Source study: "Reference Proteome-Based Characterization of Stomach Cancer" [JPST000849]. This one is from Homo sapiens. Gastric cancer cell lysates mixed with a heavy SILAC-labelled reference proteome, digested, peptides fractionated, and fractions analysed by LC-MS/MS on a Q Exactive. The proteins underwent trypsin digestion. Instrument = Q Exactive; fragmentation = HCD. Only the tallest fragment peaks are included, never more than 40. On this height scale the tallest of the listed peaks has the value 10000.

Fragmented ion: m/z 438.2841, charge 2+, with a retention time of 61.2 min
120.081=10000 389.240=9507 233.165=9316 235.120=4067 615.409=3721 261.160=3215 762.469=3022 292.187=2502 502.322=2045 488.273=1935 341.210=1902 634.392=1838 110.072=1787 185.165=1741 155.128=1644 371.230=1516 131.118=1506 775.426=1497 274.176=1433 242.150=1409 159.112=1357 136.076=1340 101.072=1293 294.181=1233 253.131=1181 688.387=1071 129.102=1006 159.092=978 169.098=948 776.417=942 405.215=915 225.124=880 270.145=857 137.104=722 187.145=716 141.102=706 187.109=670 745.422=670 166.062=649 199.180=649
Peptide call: LFLLPHK[+8.0142] (prob. 99%)
Modified residues: a heavy SILAC label on K7 | Theoretical neutral mass: 874.5520 Da | Precursor mass error: +1.9 ppm | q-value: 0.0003 | Neutral mass: 874.554 Da | Residues whose order the peaks leave open: L1-F2
Ions assigned:
120.081,imm. F
389.240,y3+
233.165,a2+
235.120,int PH
615.409,y5+
261.160,b2+
292.187,y2+
502.322,y4+
110.072,imm. H
155.128,y1+
371.230,y3-H2O+
274.176,y2-H2O+